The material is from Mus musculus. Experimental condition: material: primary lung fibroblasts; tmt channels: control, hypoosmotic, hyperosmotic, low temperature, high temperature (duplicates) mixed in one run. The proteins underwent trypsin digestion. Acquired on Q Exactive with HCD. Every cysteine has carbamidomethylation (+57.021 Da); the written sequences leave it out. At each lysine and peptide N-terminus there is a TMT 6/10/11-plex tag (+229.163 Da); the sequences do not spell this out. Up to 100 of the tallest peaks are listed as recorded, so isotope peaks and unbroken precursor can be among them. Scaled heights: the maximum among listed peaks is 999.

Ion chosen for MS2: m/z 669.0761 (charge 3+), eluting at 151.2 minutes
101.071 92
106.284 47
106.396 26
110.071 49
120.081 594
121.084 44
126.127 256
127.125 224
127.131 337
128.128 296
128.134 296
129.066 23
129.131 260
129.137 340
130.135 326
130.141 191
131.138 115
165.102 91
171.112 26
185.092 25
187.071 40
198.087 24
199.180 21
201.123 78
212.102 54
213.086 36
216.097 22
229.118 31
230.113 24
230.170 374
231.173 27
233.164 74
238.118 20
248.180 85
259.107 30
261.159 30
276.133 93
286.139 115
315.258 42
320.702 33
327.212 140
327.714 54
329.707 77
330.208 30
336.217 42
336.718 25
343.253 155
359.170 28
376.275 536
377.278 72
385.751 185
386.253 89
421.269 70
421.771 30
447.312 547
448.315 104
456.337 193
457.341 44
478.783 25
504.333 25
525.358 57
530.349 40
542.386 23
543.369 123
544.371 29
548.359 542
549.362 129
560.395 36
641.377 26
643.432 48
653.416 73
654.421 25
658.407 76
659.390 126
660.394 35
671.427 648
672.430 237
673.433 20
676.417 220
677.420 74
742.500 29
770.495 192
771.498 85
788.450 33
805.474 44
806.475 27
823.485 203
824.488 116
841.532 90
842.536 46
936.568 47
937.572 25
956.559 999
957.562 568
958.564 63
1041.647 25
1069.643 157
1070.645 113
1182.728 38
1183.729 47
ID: LLSQVADILFQTAK 99%
Modifications: only the fixed ones; Formula: C87[13C]8H159N19[15N]2O25; Calculated monoisotopic mass: 2004.2025 Da; Error: +2.0 ppm; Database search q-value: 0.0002; Order taken from the database: none
Annotated peaks:
imm Q: 101.071
imm F: 120.081
imm F iso1: 121.084
reporter ion: 126.127
reporter ion: 127.125
reporter ion: 127.131
reporter ion: 128.128
reporter ion: 128.134
reporter ion: 129.131
reporter ion: 129.137
reporter ion: 130.135
reporter ion: 130.141
reporter ion: 131.138
int(VA): 171.112
int(AD): 187.071
int(SQ-H2O): 198.087
int(LS): 201.123
int(QT-H2O): 212.102
int(SQ): 216.097
int(DI): 229.118
int(QT): 230.113
cleaved tag: 230.170
cleaved tag iso1: 231.173
int(LF-CO): 233.164
int(LF): 261.159
int(FQ): 276.133
int(VAD): 286.139
a1: 315.258
y4-H2O++: 329.707
y4-H2O++ iso1: 330.208
b1: 343.253
y1: 376.275
y1 iso1: 377.278
y2: 447.312
y2 iso1: 448.315
b2: 456.337
b2 iso1: 457.341
b3-H2O: 525.358
y3-H2O: 530.349
b3: 543.369
b3 iso1: 544.371
y3: 548.359
y3 iso1: 549.362
a4: 643.432
b4-H2O: 653.416
b4-H2O iso1: 654.421
y4-H2O: 658.407
y4-NH3: 659.390
y4-NH3 iso1: 660.394
b4: 671.427
b4 iso1: 672.430
b4 iso2: 673.433
y4: 676.417
y4 iso1: 677.420
a5: 742.500
b5: 770.495
b5 iso1: 771.498
y5-H2O: 805.474
y5-H2O iso1: 806.475
y5: 823.485
y5 iso1: 824.488
b6: 841.532
b6 iso1: 842.536
y6: 936.568
y6 iso1: 937.572
b7: 956.559
b7 iso1: 957.562
b7 iso2: 958.564
a8: 1041.647
b8: 1069.643
b8 iso1: 1070.645
b9: 1182.728
b9 iso1: 1183.729